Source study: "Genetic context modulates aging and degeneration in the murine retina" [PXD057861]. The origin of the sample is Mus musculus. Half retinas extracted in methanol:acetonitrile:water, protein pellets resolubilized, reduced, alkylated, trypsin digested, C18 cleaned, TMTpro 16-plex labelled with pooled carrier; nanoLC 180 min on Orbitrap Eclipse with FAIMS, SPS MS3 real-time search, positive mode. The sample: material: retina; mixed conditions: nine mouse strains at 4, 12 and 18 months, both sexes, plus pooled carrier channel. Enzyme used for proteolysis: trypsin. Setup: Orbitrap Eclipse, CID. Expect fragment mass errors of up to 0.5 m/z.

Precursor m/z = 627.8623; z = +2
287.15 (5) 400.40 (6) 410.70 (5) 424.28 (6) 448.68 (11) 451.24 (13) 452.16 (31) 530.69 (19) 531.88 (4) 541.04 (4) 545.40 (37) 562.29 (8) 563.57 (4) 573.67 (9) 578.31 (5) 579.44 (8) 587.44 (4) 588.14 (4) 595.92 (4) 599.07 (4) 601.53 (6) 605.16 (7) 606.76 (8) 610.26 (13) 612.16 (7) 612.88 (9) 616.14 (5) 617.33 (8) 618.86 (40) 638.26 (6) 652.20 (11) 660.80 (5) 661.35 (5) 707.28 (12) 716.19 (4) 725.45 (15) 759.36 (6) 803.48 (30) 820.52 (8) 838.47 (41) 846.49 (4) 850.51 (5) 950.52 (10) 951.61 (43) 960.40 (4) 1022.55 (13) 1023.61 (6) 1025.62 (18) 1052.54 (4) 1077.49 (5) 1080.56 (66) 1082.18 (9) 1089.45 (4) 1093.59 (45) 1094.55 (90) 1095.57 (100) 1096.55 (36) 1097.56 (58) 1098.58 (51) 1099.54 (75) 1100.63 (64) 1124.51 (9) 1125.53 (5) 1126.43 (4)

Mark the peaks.
287.15  y(2)-NH3
424.28  a(1)
610.26  a(2)
617.33  y(5)
618.86  p-H2O 2+
638.26  b(2)
707.28  b(3)-H2O
725.45  b(3)
803.48  y(6)
820.52  b(4)-H2O
838.47  b(4)
951.61  b(5)
1080.56  b(6)

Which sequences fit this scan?
(+304.21)-FWSLLER
Assignment confidence: 0.99

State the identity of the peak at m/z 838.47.
Peak m/z 838.47 -> b(4): the first 4 residues (FWSL), charge 1+.

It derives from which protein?
Cytosolic endo-beta-N-acetylglucosaminidase (Engase, Q8BX80), residues 374 to 380.

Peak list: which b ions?
b2, b3, b4, b5 and b6.

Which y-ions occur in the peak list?
y5 and y6.